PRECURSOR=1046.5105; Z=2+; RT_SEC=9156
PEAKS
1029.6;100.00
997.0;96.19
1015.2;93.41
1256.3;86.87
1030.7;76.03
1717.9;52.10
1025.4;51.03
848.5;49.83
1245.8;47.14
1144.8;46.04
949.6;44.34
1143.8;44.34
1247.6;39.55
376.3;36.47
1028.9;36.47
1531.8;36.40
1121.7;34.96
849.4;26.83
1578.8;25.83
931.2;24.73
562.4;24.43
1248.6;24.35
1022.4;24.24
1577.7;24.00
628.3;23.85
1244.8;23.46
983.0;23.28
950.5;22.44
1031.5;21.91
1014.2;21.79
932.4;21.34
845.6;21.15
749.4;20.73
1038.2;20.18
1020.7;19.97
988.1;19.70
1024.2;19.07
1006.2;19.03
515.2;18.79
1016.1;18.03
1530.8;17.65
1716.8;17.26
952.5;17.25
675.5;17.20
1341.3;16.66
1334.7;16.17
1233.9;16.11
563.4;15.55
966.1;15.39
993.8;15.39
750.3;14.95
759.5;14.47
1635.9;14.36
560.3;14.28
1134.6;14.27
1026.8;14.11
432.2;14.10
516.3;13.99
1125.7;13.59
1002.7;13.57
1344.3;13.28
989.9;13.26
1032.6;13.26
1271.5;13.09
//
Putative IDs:
1. [Acetyl]-M[Oxidation]EISDDVTNPEQLWK[TMT6plex], 99%
Molecular formula: C88[13C]4H143N20[15N]O32S; Calculated monoisotopic mass: 2091.0033 Da; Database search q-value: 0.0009; Protein: STEAP1 protein (Steap1, Q9CWR7); Residues the ladder does not order: M1-I3, S4-D6, P10-Q12
What each peak is: 376.3 = y1, 562.4 = y2, 675.5 = y3, 1029.6 = y6, 1143.8 = y7, 1244.8 = y8, 432.2 = b3, 749.4 = b6, 848.5 = b7, 949.6 = b8, 1530.8 = b13, 1716.8 = b14, 1271.5 = b11-H2O, 849.4 = b7 13C, 950.5 = b8 13C, 1030.7 = y6 13C

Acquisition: The sample originates from Mus musculus. Sample details: strain: NIH3T3; material: cell lysate; extract: biotinylated 20(S)-hydroxycholesterol probe pulldown; method: TMT10plex labelling, real-time search. Digestion of the proteins employed trypsin. Dissociation method: CID. Expect fragment mass errors of up to 0.5 m/z.